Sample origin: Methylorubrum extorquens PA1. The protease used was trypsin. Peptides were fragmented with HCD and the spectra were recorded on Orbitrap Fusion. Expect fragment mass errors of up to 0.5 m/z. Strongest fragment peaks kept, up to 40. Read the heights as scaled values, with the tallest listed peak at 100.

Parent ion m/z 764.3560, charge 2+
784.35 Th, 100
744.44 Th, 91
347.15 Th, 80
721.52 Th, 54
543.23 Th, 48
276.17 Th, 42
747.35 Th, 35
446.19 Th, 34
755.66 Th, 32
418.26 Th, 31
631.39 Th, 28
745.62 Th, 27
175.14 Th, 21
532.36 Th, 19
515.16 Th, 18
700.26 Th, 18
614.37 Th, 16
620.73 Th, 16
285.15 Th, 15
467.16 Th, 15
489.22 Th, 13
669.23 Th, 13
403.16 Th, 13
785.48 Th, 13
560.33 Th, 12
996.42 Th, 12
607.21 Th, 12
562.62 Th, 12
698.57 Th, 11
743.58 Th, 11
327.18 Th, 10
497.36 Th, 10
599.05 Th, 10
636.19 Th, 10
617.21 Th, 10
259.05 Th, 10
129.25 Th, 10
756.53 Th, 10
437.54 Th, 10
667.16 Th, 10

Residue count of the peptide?
12 residues long.

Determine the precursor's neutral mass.
Result 1526.697 Da; calc: (m/z − 1.00728) × 2.

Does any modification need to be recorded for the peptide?
No, none.

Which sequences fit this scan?
1) MRDEHDPIEMVR (99%)

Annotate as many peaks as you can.
y(1) at 175.14 | b(3) at 403.16 | b(4)-NH3 at 515.16 | b(4) at 532.36 | y(10)++ at 620.73 | b(5) at 669.23 | y(6) at 744.44 | y(6) isotope at 745.62 | parent-H2O++ at 755.66 | b(6) at 784.35 | b(6) isotope at 785.48 | y(8) at 996.42

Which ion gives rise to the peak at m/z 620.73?
m/z 620.73: y(10)++, the last 10 residues (DEHDPIEMVR), charge 2+.